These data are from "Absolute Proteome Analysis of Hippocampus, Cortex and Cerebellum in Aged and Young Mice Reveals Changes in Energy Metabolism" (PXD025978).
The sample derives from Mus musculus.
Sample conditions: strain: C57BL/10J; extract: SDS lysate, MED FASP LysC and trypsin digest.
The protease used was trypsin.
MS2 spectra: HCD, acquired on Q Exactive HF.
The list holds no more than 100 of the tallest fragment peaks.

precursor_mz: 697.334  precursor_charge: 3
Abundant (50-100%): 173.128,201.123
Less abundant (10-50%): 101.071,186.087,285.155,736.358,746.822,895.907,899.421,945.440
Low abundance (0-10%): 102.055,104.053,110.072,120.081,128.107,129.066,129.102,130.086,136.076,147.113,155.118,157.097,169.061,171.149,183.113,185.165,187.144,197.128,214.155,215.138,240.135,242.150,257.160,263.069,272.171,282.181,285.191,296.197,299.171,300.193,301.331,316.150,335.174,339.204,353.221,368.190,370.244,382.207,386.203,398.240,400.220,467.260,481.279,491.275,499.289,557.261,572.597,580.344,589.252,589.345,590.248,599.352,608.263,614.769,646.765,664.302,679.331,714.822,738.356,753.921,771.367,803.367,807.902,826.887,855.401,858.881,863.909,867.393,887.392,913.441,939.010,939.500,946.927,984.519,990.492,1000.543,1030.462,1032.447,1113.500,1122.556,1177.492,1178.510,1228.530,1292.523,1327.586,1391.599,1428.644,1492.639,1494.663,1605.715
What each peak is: 147.113 is y1 +K; 335.174 is y3 +GM; 491.275 is y4 +R; 679.331 is y6 +GM; 736.358 is y7 +G; 899.421 is y8 +Y; 1030.462 is y9 +M; 1177.492 is y10 +M(ox); 589.252 is y10²⁺; 1292.523 is y11 +D; 646.765 is y11²⁺; 1391.599 is y12 +V; 1492.639 is y13 +T; 746.822 is y13²⁺; 1605.715 is y14 +I; 803.367 is y14²⁺; 867.393 is y15²⁺ +Q; 895.907 is y16²⁺ +G; 945.440 is y17²⁺ +V; 201.123 is b2 +TV; 300.193 is b3 +V; 129.102 is y1-H2O; 130.086 is y1-NH3; 1113.500 is y10-CH4SO; 1228.530 is y11-CH4SO; 614.769 is y11-CH4SO²⁺; 1327.586 is y12-CH4SO; 1428.644 is y13-CH4SO; 714.822 is y13-CH4SO²⁺; 771.367 is y14-CH4SO²⁺; 858.881 is y15-NH3²⁺; 863.909 is y16-CH4SO²⁺; 887.392 is y16-NH3²⁺; 913.441 is y17-CH4SO²⁺; 183.113 is b2-H2O; 282.181 is b3-H2O; 339.204 is b4-H2O; 467.260 is b5-H2O; 580.344 is b6-H2O; 173.128 is a2; 157.097 is internal-VG; 186.087 is internal-GQ; 187.144 is internal-IT-CO; 197.128 is internal-IT-H2O; 214.155 is internal-QI-CO; 215.138 is internal-IT; 242.150 is internal-QI; 263.069 is internal-DM(ox); 285.155 is internal-VGQ; 299.171 is internal-GQI; 316.150 is internal-TVD; 398.240 is internal-VGQI; 400.220 is internal-GQIT; 101.071 is imm. Q; 104.053 is imm. M; 136.076 is imm. Y
Peptide call: TVVGQITVDM(ox)MYGGMRGMK
Match confidence: strong
PTMs: oxidation on M10; Elemental formula: C87H148N24O27S4; Intensity explained: 83%; Backbone bonds with an ion: 15 of 18; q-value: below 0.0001; Order not shown by the fragments: T1-V2, G14-M15, G17-M18